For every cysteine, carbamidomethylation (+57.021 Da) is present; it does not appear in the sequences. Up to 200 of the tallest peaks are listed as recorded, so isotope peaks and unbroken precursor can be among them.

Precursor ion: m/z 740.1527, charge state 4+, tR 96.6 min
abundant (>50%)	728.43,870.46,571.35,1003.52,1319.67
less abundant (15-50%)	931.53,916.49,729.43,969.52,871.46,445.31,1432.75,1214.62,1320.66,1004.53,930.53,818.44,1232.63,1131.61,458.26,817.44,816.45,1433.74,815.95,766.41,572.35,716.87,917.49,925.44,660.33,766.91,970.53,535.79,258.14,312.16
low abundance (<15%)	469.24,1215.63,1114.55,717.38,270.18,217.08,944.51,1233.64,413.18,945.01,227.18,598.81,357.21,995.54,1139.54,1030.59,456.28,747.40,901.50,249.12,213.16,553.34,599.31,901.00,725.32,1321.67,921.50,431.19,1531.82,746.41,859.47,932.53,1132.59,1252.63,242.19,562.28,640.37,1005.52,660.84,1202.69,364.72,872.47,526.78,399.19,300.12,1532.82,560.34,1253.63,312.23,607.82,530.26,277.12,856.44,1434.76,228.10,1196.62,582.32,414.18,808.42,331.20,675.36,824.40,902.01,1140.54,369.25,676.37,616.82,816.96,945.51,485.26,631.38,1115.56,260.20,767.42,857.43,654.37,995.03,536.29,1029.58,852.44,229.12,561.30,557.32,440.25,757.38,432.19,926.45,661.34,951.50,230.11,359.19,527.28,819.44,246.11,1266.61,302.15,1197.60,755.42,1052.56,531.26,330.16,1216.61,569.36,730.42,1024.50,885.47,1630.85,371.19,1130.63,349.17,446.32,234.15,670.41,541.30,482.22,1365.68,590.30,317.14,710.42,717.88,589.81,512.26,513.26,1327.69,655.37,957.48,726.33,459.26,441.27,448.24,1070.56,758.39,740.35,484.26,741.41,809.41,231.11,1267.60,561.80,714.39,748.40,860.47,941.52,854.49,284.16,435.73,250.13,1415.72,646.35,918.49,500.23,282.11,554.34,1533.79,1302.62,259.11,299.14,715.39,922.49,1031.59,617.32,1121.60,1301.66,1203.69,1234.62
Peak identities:
- 260.20: y2
- 445.31: y4
- 560.34: y5
- 631.38: y6
- 728.43: y7
- 364.72: y7++
- 859.47: y8
- 916.49: y9
- 1003.52: y10
- 1232.63: y12
- 616.82: y12++
- 1319.67: y13
- 660.33: y13++
- 1432.75: y14
- 716.87: y14++
- 1531.82: y15
- 766.41: y15++
- 815.95: y16++
- 901.00: y18++
- 944.51: y19++
- 995.03: y20++
- 217.08: b2
- 330.16: b3
- 458.26: b4
- 571.35: b5
- 755.42: b7
- 870.46: b8
- 435.73: b8++
- 969.52: b9
- 485.26: b9++
- 535.79: b10++
- 1214.62: b12
- 607.82: b12++
- 242.19: y2-H2O
- 710.42: y7-H2O
- 1114.55: y11-NH3
- 1301.66: y13-H2O
- 1415.72: y14-NH3
- 312.16: b3-H2O
- 440.25: b4-H2O
- 852.44: b8-H2O
- 1052.56: b10-H2O
- 526.78: b10-H2O++
- 1196.62: b12-H2O
- 1197.60: b12-NH3
- 598.81: b12-H2O++
- 213.16: int IV
- 228.10: int TSG-H2O
- 230.11: int TQ
- 246.11: int TSG
- 258.14: int SGI
- 270.18: int GIV
- 282.11: int PSD-H2O
- 299.14: int STQ-H2O
- 300.12: int PSD
- 312.23: int IVV
- 317.14: int STQ
- 357.21: int SGIV
- 359.19: int TSGI
- 369.25: int GIVV
- 399.19: int PSDV
- 500.23: int PSDVT
- 582.32: int PADGKL
- 446.32: y4 13C
- 459.26: b4 13C
- 527.28: b10-H2O++ 13C
- 536.29: b10++ 13C
- 572.35: b5 13C
- 599.31: b12-H2O++ 13C
- 617.32: y12++ 13C
- 660.84: y13++ 13C
- 661.34: y13++ 13C2
- 717.38: y14++ 13C
- 717.88: y14++ 13C2
- 729.43: y7 13C
- 766.91: y15++ 13C
- 767.42: y15++ 13C2
- 816.45: y16++ 13C
- 860.47: y8 13C
- 871.46: b8 13C
- 901.50: y18++ 13C
- 902.01: y18++ 13C2
- 917.49: y9 13C
- 918.49: y9 13C2
- 945.01: y19++ 13C
- 945.51: y19++ 13C2
- 970.53: b9 13C
- 1004.53: y10 13C
- 1115.56: y11-NH3 13C
- 1215.63: b12 13C
- 1233.64: y12 13C
- 1320.66: y13 13C
- 1321.67: y13 13C2
- 1433.74: y14 13C
- 1434.76: y14 13C2
- 1532.82: y15 13C
Match: DTLKIPSDVTSGIVVLSTQSGMPADGKLK (99%)
PTMs: none | Formula: C128H221N33O44S | Explained intensity: 64% | Bonds covered: 23 of 28 | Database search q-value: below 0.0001 | Protein match: Serine protease HtrA (htrA, Q8DRQ6) | Position in protein: 316-344 | Protein's organism: Streptococcus mutans | Neutral mass: 2956.582 Da | Order taken from the database: D1-T2, P6-S7, T18-Q19, G26-K27, L28-K29
Probable co-eluting peptide: ILLDVTVGDGAFMK (2+), giving b2 227.18, y7 725.32, y8 824.40, y9 925.44, y11 1139.54, y12 1252.63

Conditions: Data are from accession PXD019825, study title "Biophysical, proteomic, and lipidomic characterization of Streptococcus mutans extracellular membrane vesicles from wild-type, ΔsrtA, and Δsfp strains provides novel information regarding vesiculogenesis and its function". Sampled organism(s): Streptococcus mutans serotype C. Conditions of this sample: material: cytoplasmic membrane; medium: Terleckyj defined medium; genotype: srtA deletion. The proteins had been digested by trypsin. Recorded on Q Exactive HF.